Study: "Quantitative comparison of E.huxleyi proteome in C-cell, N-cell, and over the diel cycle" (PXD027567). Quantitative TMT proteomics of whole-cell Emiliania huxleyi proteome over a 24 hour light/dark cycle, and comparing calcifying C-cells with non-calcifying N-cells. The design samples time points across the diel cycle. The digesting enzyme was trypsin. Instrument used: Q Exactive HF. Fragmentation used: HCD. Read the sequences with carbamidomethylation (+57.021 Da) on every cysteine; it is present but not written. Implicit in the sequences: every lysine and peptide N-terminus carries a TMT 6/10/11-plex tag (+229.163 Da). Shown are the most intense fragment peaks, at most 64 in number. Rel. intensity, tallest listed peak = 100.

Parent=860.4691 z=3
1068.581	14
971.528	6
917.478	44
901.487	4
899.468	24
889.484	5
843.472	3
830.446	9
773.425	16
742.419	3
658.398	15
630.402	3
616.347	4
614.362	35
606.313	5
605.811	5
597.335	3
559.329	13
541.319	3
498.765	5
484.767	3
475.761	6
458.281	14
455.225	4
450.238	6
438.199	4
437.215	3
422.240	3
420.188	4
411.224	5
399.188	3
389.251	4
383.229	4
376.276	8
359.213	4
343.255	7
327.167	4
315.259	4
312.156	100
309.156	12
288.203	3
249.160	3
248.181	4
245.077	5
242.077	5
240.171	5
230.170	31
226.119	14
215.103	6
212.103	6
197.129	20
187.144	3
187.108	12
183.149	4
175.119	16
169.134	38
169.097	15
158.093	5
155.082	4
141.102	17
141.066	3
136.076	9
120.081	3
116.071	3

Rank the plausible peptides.
  IDTVDGSPVDVALPAGTQPGATLR [confident]

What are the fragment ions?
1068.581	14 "y11"
971.528	6 "y10"
917.478	44 "b7"
901.487	4 "unknown"
899.468	24 "b7-H2O"
889.484	5 "a7"
843.472	3 "y8"
830.446	9 "b6"
773.425	16 "b5"
742.419	3 "y7"
658.398	15 "b4"
630.402	3 "a4"
616.347	4 "unknown"
614.362	35 "y6"
606.313	5 "unknown"
605.811	5 "unknown"
597.335	3 "y6-NH3"
559.329	13 "b3"
541.319	3 "b3-H2O"
498.765	5 "unknown"
484.767	3 "unknown"
475.761	6 "unknown"
458.281	14 "b2"
455.225	4 "internal PAGTQ"
450.238	6 "unknown"
438.199	4 "unknown"
437.215	3 "unknown"
422.240	3 "y8 2+"
420.188	4 "unknown"
411.224	5 "internal PVDV"
399.188	3 "internal SPVD"
389.251	4 "y3"
383.229	4 "unknown"
376.276	8 "unknown"
359.213	4 "unknown"
343.255	7 "b1"
327.167	4 "internal TQP"
315.259	4 "a1"
312.156	100 "internal PVD"
309.156	12 "internal TQP-H2O"
288.203	3 "y2"
249.160	3 "unknown"
248.181	4 "unknown"
245.077	5 "unknown"
242.077	5 "unknown"
240.171	5 "unknown"
230.170	31 "intact tag"
226.119	14 "internal PAG"
215.103	6 "unknown"
212.103	6 "unknown"
197.129	20 "unknown"
187.144	3 "unknown"
187.108	12 "unknown"
183.149	4 "unknown"
175.119	16 "y1"
169.134	38 "unknown"
169.097	15 "unknown"
158.093	5 "y1-NH3"
155.082	4 "unknown"
141.102	17 "unknown"
141.066	3 "unknown"
136.076	9 "unknown"
120.081	3 "unknown"
116.071	3 "unknown"

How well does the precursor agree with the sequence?
The error is +1.9 ppm, given a calculated m/z of 860.4675.